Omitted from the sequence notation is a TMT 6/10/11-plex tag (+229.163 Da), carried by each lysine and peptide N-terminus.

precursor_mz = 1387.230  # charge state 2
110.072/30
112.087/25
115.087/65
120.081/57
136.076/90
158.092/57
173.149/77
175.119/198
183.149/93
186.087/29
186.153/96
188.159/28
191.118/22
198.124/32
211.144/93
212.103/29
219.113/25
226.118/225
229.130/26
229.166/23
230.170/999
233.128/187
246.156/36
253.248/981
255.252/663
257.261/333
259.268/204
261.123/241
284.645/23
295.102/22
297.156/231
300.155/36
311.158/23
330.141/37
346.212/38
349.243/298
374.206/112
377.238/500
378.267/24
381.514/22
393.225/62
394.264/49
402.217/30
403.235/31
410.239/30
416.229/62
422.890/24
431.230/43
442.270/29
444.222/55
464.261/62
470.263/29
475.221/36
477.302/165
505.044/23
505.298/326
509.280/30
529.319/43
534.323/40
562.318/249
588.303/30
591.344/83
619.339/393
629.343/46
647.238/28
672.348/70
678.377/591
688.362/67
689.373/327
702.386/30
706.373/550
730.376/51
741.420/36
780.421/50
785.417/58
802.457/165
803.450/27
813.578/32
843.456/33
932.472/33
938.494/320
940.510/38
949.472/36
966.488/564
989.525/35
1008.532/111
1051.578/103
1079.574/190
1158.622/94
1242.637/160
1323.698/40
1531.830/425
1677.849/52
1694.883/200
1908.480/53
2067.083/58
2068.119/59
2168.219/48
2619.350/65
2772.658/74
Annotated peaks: 112.087: R-17 immonium, 120.081: F immonium, 136.076: Y immonium, 158.092: y1-17, 175.119: y1, 183.149: int(PL-28), 186.087: int(QG), 191.118: int(AF-28), 198.124: int(PQ-28), 211.144: int(PL), 219.113: int(AF), 226.118: int(PQ), 229.130: y2-17, 230.170: cleaved tag, 233.128: int(PY-28), 246.156: y2, 261.123: int(PY), 297.156: int(PQA), 300.155: int(LGE), 330.141: int(QGGS), 349.243: a1, 374.206: int(PYI), 377.238: b1, 393.225: y3, 410.239: int(LPQA), 431.230: int(PLYG), 444.222: int(PQAF), 464.261: y4, 477.302: a2, 505.298: b2, 534.323: a3, 562.318: b3, 591.344: a4, 619.339: b4, 672.348: y6-17, 678.377: a5, 688.362: b5-18, 689.373: y6, 706.373: b5, 785.417: b6-18, 802.457: y7, 938.494: a7, 966.488: b7, 1051.578: a8, 1079.574: b8, 1158.622: y11, 1242.637: b9, 1531.830: y14, 1677.849: y15-17, 1694.883: y15, 2067.083: b17-18
Assignment: FQGGSPYIYPLYGLGELPQAFAR
Conf.: 0.99
Other possibilities: -
Modified residues: only the fixed ones
Chemical formula: C130[13C]4H194N29[15N]O34
Calculated monoisotopic mass: 2772.4478 Da
Bonds covered: 15 of 22
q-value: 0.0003
Observed mass: 2772.445 Da

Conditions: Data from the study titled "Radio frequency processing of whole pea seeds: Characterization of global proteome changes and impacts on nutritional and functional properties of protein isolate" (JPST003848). Species: Lathyrus oleraceus subsp. oleraceus. Sample details: material: seed protein isolate. Digested with trypsin. The instrument in this experiment was Q Exactive.